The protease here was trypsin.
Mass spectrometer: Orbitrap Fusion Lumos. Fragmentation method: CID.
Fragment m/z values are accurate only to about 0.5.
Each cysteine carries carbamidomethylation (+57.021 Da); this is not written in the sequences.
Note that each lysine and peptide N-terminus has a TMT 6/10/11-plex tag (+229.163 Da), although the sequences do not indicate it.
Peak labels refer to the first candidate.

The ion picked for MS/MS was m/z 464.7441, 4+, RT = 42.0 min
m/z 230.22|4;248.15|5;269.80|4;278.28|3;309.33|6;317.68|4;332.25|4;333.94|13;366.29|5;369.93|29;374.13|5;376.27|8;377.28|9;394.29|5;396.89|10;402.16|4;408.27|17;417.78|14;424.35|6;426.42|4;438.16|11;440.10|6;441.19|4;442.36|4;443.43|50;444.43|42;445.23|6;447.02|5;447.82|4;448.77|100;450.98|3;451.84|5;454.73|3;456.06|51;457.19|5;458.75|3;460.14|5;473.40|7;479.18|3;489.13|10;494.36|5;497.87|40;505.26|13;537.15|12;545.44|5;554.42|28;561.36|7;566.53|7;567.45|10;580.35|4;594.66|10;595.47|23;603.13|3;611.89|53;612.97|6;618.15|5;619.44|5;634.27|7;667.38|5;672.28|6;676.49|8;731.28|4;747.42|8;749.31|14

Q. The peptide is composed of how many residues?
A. The peptide has 11 residues.

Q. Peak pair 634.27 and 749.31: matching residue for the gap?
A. Observed 115.04, residue mass 115.03, matched to aspartate (D).

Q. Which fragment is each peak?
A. y1 = 376.27, y5++ = 417.78, y6++ = 497.87, y7++ = 554.42, y7+++ = 369.93, y8++ = 611.89, y8+++ = 408.27, b1 = 377.28, b2 = 505.26, b3 = 634.27, b4 = 749.31

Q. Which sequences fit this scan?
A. M(+15.99)QEDLCHIAHK
Est. probability: 99%

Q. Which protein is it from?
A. Oxysterol-binding protein-related protein 3 (OSBPL3, Q9H4L5), residues 332 to 342.

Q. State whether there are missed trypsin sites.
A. The peptide contains none.

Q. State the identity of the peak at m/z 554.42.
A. Assignment for m/z 554.42: y7++, i.e. the last 7 residues (LCHIAHK), charge 2+.